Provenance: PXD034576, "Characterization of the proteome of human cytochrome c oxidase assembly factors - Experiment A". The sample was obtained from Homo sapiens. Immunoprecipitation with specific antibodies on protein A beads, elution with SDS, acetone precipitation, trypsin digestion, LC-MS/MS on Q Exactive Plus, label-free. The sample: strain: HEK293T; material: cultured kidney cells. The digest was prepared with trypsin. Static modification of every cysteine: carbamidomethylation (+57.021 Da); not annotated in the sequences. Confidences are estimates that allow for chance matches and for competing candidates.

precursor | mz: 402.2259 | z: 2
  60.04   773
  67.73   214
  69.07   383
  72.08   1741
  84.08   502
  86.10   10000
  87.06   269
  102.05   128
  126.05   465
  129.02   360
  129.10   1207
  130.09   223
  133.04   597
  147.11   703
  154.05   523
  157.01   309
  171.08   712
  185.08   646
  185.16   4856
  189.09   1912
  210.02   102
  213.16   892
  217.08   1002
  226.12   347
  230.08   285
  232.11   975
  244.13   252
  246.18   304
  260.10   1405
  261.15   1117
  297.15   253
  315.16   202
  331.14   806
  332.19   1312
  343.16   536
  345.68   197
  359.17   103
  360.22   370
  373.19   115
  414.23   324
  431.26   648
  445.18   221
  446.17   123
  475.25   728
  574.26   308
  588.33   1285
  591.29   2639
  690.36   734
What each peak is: {"147.11": "y1 +K", "261.15": "y2 +N", "332.19": "y3 +A", "431.26": "y4 +V", "591.29": "y5 +C", "690.36": "y6 +V", "345.68": "y6²⁺", "213.16": "b2 +IV", "373.19": "b3 +C", "129.10": "y1-H2O", "130.09": "y1-NH3", "244.13": "y2-NH3", "315.16": "y3-NH3", "414.23": "y4-NH3", "574.26": "y5-NH3", "185.16": "a2", "232.11": "int. VC-CO", "260.10": "int. VC", "331.14": "int. CVA", "359.17": "int. VCV", "445.18": "int. CVAN", "72.08": "imm V", "84.08": "imm K-NH3", "86.10": "imm L/I", "87.06": "imm N", "133.04": "imm C(cam)"}
Suggested sequence: IVCVANK (confident)
Calculated monoisotopic mass: 802.4371 Da; Explained intensity: 73%; Bond coverage: 6 of 6; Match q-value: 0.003; Precursor neutral mass: 802.437 Da; Specificity: one end was not made by the enzyme; Order not shown by the fragments: none